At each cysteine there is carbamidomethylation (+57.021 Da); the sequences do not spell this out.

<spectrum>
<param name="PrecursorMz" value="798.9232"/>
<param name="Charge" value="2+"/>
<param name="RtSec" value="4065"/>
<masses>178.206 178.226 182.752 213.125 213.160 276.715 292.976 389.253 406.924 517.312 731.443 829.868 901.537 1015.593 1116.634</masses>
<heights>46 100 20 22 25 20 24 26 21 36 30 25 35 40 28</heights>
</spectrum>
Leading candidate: EGFFTNGLTLGAK[GG]K
Confidence in the match: leaning, 80%
Alternatives: EGFFTNGLTLGAKK[GG] - doubtful, 5%
The site of the modification is ambiguous.
Taxon: Homo sapiens
Labelled peaks, taking the likeliest candidate: 389.253 [y2], 517.312 [y4], 731.443 [y6], 901.537 [y8], 1015.593 [y9], 1116.634 [y10]

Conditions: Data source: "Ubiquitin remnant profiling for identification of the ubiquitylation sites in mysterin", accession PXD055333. The material is from Homo sapiens. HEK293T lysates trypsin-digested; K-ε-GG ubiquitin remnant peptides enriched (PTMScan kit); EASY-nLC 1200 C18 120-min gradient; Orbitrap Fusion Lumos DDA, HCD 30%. Digestion was done with trypsin. Data were collected with HCD fragmentation on Orbitrap Fusion Lumos.